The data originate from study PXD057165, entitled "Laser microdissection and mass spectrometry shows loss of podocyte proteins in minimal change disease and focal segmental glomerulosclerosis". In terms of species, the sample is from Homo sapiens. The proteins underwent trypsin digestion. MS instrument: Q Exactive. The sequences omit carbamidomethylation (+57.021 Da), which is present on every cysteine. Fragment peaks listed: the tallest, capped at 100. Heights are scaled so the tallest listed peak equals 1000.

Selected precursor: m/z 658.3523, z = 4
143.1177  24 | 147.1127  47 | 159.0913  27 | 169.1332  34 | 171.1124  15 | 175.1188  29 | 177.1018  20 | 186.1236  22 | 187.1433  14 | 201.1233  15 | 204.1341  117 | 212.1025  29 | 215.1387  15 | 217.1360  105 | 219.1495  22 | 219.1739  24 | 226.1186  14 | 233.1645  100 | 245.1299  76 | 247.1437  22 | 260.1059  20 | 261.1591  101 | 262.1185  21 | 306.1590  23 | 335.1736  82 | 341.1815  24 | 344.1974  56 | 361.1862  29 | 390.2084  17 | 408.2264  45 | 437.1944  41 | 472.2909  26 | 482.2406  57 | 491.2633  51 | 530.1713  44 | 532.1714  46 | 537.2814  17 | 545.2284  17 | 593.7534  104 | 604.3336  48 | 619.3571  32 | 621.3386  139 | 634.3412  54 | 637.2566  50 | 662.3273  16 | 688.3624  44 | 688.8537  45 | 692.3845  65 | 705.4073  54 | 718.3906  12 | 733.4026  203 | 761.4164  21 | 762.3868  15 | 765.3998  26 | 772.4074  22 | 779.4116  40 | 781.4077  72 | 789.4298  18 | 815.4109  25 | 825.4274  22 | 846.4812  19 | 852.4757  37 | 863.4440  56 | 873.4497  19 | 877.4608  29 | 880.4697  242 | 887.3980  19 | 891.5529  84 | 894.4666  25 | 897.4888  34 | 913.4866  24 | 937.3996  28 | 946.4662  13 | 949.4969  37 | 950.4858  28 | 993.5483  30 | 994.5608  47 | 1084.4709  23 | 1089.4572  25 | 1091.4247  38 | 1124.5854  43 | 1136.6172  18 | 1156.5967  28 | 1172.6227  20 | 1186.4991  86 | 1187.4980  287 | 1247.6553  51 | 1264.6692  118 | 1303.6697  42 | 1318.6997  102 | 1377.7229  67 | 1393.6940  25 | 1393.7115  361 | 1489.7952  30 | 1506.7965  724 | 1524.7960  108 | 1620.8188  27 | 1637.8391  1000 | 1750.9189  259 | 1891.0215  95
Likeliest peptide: FNKPFVFLMIEQNTK[Methyl]SPLFMGK, fairly high, 85%
Modifications: methylation on K15
Monoisotopic mass: 2629.3801 Da
Share of listed intensity explained: 60%
Protein's organism: Homo sapiens
Residues whose order the peaks leave open: F1-N2, P4-V6, N13-K15, P17-L18
Matched peaks:
m/z 147.1127: y1
m/z 186.1236: y2-H2O
m/z 204.1341: y2
m/z 219.1495: FV-CO internal
m/z 233.1645: FL-CO internal
m/z 245.1299: PF internal
m/z 247.1437: FV internal
m/z 261.1591: FL internal
m/z 262.1185: b2
m/z 335.1736: y3
m/z 344.1974: PFV internal
m/z 390.2084: b3
m/z 472.2909: KPFV internal
m/z 482.2406: y4
m/z 491.2633: PFVF internal
m/z 692.3845: y6
m/z 705.4073: a6
m/z 733.4026: b6
m/z 762.3868: y7-NH3
m/z 779.4116: y7
m/z 852.4757: a7
m/z 863.4440: b7-NH3
m/z 877.4608: precursor^3+
m/z 880.4697: b7
m/z 949.4969: y16^2+
m/z 993.5483: b8
m/z 1124.5854: b9
m/z 1136.6172: y10
m/z 1264.6692: y11
m/z 1393.7115: y12
m/z 1506.7965: y13
m/z 1620.8188: y14-NH3
m/z 1637.8391: y14
m/z 1750.9189: y15